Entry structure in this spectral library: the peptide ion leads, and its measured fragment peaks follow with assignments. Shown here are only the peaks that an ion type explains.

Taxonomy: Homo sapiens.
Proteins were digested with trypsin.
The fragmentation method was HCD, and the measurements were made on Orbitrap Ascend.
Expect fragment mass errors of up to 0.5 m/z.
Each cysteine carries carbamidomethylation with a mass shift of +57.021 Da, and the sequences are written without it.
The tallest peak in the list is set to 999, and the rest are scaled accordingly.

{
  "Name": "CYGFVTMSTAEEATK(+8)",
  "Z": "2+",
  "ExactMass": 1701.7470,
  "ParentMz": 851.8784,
  "mz": [155.1,256.2,296.1,324.1,327.1,363.0,381.1,456.3,500.2,528.3,585.3,599.2,627.4,656.6,711.4,757.5,844.4,975.6,1076.5,1175.6,1322.7,1379.7,1524.7],
  "intensity": [73,109,811,267,119,75,999,212,518,298,129,122,141,178,73,151,282,397,820,500,216,891,193],
  "ann": ["y1","y2","a2","b2","y3","b3-H2O","b3","y4","a4","b4","y5","a5","b5","y6","b6-NH3","y7","y8","y9","y10","y11","y12","y13","y14-H2O"]
}
Match probability: 99%